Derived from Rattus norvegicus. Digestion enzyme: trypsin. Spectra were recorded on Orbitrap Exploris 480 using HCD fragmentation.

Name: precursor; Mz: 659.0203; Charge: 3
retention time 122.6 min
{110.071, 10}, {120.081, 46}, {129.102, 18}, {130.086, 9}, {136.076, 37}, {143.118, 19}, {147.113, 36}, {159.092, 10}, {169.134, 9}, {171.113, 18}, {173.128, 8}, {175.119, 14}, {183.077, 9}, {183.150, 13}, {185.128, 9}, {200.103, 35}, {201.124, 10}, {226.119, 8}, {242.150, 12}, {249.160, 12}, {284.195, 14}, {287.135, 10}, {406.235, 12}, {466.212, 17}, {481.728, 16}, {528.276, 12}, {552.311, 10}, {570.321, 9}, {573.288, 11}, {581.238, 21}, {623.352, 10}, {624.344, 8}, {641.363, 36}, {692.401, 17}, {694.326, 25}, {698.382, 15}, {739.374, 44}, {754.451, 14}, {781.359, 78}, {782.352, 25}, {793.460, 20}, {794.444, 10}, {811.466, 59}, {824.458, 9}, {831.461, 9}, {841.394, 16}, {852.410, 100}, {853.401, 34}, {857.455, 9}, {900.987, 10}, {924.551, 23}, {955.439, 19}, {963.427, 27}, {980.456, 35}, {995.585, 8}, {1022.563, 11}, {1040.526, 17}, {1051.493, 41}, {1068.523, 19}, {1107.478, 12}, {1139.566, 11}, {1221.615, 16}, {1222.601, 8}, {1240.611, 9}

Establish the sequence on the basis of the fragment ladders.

The precursor at m/z 659.0203, charge 3+, has a neutral mass of 1974.039 Da.

y ladder (C-terminus first), start = water + proton (19.018):
y1 147.113: +128.095 = K
y 466.212: +319.099 = a gap (residues unknown)
y 581.238: +115.026 = D
y 694.326: +113.088 = L/I
y 781.359: +87.033 = S
y 852.410: +71.051 = A
y 980.456: +128.046 = Q
y 1051.493: +71.037 = A
y 1221.615: +170.122 = tentatively A + V, or G + L/I, order unknown
From the end of the y ladder to the whole peptide (MH+): 753.43 = a gap (residues unknown)

b ladder as read from the N-terminus, with a proton (1.007) as the base:
b2 171.113: +170.106 = tentatively A + V, or G + L/I, order unknown
b3 284.195: +113.082 = L/I
b 570.321: +286.126 = a gap (residues unknown)
b 641.363: +71.042 = A
b 754.451: +113.088 = L/I
b 811.466: +57.015 = G
b 924.551: +113.085 = L/I
b 995.585: +71.034 = A

Together the steps give {170.106}L{286.126}ALGLAQASLD{319.099}K, with each open stretch written as its mass. L = Leu or Ile.

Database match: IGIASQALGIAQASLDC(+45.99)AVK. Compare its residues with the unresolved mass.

Gap 170.106 -> IG (170.106)
Gap 286.126 -> ASQ (286.128)
Gap 319.099 -> C(+45.99)AV (319.102)
Whole peptide: calculated 1974.028 Da, measured 1974.039.

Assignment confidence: 0.99
Identified fragments: y8 = 852.410 | y7 = 781.359 | b9 = 811.466 | y10 = 1051.493 | b7 = 641.363 | y1 = 147.113 | y9 = 980.456 | internal QA = 200.103 | y9-NH3 = 963.427 | y6 = 694.326 | b10 = 924.551 | y5 = 581.238 | b9-H2O = 793.460 | a2 = 143.118 | b2 = 171.113 | y1-H2O = 129.102 | y4 = 466.212 | y9-H2O^2 = 481.728 | y12 = 1221.615 | b3 = 284.195 | b8 = 754.451 | internal GIA = 242.150 | b6-H2O = 552.311 | b9-NH3 = 794.444 | internal SL = 201.124 | b7-H2O = 623.352 | internal ASQ = 287.135 | internal IA = 185.128 | y1-NH3 = 130.086 | b6 = 570.321 | b11 = 995.585 | b7-NH3 = 624.344 | internal SL-CO = 173.128